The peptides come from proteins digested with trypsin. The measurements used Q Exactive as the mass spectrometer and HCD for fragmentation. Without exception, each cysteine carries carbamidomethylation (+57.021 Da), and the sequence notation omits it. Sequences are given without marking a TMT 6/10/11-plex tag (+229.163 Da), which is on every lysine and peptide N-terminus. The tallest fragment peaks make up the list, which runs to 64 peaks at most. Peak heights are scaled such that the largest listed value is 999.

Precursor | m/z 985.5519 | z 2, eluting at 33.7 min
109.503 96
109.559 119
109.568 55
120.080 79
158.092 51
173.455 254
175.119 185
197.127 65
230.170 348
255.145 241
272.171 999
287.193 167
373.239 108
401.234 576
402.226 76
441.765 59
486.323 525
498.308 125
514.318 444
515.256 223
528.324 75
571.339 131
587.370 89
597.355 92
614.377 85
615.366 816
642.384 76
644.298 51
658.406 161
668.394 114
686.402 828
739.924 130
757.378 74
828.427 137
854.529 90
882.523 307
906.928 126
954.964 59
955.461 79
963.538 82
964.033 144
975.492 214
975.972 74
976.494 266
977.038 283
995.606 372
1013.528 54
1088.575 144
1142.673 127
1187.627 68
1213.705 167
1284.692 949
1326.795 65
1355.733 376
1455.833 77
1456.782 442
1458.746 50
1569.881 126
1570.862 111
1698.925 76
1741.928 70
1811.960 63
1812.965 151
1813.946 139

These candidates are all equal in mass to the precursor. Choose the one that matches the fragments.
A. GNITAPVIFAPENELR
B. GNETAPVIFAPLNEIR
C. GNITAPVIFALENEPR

GNITAPVIFALENEPR, choice C. b and y ions matched to peaks: 19 for A, 4 for B and 24 for C.

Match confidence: almost certain, 99%
Fragment matches:
- 120.08: imm F
- 158.09: y1-NH3
- 175.12: y1
- 197.13: internal PV
- 230.17: tag ion
- 255.15: y2-NH3
- 272.17: y2
- 287.19: b1
- 373.24: a2
- 401.23: b2
- 486.32: a3
- 514.32: b3
- 515.26: y4
- 587.37: a4
- 597.36: b4-H2O
- 615.37: b4
- 644.30: y5
- 658.41: a5
- 668.39: b5-H2O
- 686.40: b5
- 757.38: y6
- 828.43: y7
- 854.53: a7
- 882.52: b7
- 975.49: y8
- 977.04: parent-NH3^2+
- 995.61: b8
- 1088.58: y9
- 1142.67: b9
- 1213.71: b10
- 1284.69: y11
- 1326.80: b11
- 1355.73: y12
- 1455.83: b12
- 1456.78: y13
- 1569.88: b13
- 1698.93: b14